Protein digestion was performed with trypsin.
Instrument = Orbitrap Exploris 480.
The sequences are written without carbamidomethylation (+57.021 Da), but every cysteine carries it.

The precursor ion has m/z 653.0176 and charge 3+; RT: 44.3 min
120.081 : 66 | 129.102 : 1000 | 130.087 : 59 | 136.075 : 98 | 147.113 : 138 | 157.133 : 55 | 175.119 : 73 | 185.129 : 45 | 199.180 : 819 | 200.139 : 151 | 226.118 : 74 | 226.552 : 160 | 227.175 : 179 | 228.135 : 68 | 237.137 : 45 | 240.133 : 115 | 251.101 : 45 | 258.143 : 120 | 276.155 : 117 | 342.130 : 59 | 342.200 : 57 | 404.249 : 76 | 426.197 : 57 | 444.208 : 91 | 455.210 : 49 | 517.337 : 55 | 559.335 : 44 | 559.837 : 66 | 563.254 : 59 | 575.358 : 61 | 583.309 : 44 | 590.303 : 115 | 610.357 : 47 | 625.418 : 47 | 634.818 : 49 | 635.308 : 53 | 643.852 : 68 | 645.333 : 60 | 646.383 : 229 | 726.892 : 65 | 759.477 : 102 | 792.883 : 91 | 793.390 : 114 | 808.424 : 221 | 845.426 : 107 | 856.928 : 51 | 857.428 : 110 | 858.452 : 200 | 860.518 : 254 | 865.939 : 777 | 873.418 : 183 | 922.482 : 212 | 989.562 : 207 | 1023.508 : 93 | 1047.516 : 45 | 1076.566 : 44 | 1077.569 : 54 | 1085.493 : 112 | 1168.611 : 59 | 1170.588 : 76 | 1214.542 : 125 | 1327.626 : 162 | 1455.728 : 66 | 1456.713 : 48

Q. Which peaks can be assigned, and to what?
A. 129.102 -> y1-H2O+, 199.180 -> a2+, 865.939 -> y14++, 646.383 -> y5+, 808.424 -> y13++, 922.482 -> y15++, 858.452 -> y7+, 227.175 -> b2+, 147.113 -> y1+, 258.143 -> y2-H2O+, 276.155 -> y2+, 590.303 -> b10-NH3++, 857.428 -> y14-NH3++, 136.075 -> immonium Y, 404.249 -> y3+, 726.892 -> y12++, 130.087 -> y1-NH3+, 342.130 -> internal PDE, 563.254 -> internal DYQR, 1168.611 -> y10+, 426.197 -> internal NVPD, 342.200 -> b3+, 517.337 -> y4+, 856.928 -> y14-H2O++, 455.210 -> internal PDEL, 583.309 -> internal PDELK

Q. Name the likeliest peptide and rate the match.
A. IIDYQRPNVPDELKEK
Match probability: 0.99

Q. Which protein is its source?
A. TIGR00153 family protein (Ferpe_1754, H9UE64), residues 103 to 118.

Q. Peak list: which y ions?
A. y1, y2, y3, y4, y5, y7, y10, y12, y13, y14 and y15.

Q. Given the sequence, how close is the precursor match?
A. The theoretical m/z is 653.0178, which gives an error of -0.3 ppm.